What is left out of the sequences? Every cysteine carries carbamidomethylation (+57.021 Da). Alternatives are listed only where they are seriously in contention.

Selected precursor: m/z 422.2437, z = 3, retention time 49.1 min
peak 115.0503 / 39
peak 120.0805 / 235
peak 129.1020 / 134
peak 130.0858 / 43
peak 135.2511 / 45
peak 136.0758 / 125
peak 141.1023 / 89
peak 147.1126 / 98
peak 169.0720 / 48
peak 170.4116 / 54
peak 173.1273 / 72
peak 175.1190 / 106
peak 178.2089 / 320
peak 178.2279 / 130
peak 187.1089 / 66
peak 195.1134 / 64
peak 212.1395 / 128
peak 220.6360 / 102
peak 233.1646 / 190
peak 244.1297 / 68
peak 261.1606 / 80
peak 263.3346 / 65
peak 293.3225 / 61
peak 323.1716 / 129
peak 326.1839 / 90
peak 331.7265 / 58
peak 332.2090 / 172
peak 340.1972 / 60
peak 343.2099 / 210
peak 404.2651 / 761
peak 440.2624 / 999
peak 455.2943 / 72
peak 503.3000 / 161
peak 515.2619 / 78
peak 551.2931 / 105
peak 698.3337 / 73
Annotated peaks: 175.1190 y1 +R, 343.2099 y3 +PA, 440.2624 y4 +P, 220.6360 y4(2+), 261.1606 b2 +LF, 503.3000 b3 +K[+114.0429], 326.1839 y3-17, 551.2931 y5-17, 340.1972 b5-18(2+), 233.1646 a2, 195.1134 internal PP, 323.1716 internal PPQ, 120.0805 immonium F
Top hit: LFK[+114.0429]PPQPPAR, 99%
Mods: a diglycine remnant of ubiquitin on K3 | Formula: C59H93N17O14 | Precursor mass error: +0.4 ppm | Backbone bonds with an ion: 5 of 9 | Measured neutral mass: 1263.709 Da

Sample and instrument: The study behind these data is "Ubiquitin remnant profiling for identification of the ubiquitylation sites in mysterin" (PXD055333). The sample under study is from Homo sapiens. Enzymatic digestion was performed using trypsin. Data were collected with HCD fragmentation on Orbitrap Fusion Lumos.